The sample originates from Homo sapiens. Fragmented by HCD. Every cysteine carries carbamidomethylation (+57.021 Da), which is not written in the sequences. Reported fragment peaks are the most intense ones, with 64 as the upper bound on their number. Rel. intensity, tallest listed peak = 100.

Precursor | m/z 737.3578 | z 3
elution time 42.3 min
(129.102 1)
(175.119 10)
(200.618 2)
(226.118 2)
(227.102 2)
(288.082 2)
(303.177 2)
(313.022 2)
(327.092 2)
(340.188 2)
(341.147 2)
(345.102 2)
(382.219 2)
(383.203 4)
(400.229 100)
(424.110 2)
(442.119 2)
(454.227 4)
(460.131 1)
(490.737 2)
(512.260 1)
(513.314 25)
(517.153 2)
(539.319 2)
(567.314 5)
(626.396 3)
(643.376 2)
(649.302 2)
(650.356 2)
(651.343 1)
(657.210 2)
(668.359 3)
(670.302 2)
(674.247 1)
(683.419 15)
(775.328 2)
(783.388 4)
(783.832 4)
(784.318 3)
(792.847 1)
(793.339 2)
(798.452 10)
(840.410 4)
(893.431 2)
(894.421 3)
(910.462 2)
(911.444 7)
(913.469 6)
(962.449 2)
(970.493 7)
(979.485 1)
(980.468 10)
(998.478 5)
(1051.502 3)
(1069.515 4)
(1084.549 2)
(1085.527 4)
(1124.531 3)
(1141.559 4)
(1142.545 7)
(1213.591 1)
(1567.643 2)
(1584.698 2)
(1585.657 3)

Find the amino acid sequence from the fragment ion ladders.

Precursor neutral mass is 2209.052 Da (m/z 737.3578, charge state 3+).

y ions: C-terminus first, starting mass water plus a proton (19.018):
y1 175.119: +156.101 = R
y2 303.177: +128.058 = Q
y3 400.229: +97.052 = P
y4 513.314: +113.085 = L/I
y5 626.396: +113.082 = L/I
y6 683.419: +57.023 = G
y7 798.452: +115.033 = D
y8 913.469: +115.017 = D
y9 970.493: +57.024 = G
y11 1141.559: +171.066 = possibly G + N (order not shown)
From the last y ion up to MH+: 1068.50 = a stretch of undetermined residues

Starting from a proton (1.007), the b series reads from the N-terminus:
b? 340.188: +339.181 = a stretch of undetermined residues
b? 454.227: +114.039 = N
b? 567.314: +113.087 = L/I
b? 668.359: +101.045 = T
b? 783.388: +115.029 = possibly D
b? 840.410: +57.022 = G
b? 911.444: +71.034 = A
b? 998.478: +87.034 = S
b? 1069.515: +71.037 = A

So far the sequence reads [339.181 Da]NLT[115.029 Da]GASA[171.066 Da]GDDGLLPQR, with masses in place of the unread parts. Read L as L or I.

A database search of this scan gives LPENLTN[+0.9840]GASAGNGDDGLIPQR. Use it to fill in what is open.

LPE accounts for the 339.181 gap (calc. 339.179).
N[+0.9840] accounts for the 115.029 gap (calc. 115.027).
GN accounts for the 171.066 gap (calc. 171.064).
Its calculated mass is 2209.061 Da, and the precursor gives 2209.052.

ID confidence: 99%
Peaks accounted for:
175.119	y(1)
303.177	y(2)
400.229	y(3)
200.618	y(3)^2
513.314	y(4)
626.396	y(5)
683.419	y(6)
798.452	y(7)
913.469	y(8)
970.493	y(9)
1141.559	y(11)
340.188	b(3)
454.227	b(4)
567.314	b(5)
668.359	b(6)
783.388	b(7)
840.410	b(8)
911.444	b(9)
998.478	b(10)
1069.515	b(11)
382.219	y(3)-H2O
383.203	y(3)-NH3
1124.531	y(11)-NH3
650.356	b(6)-H2O
893.431	b(9)-H2O
894.421	b(9)-NH3
980.468	b(10)-H2O
1051.502	b(11)-H2O
1567.643	b(17)-NH3
539.319	a(5)
226.118	internal PQ
227.102	internal PE
288.082	internal GDD
341.147	internal PEN
345.102	internal GDDG
670.302	internal PENLTN[+0.9840]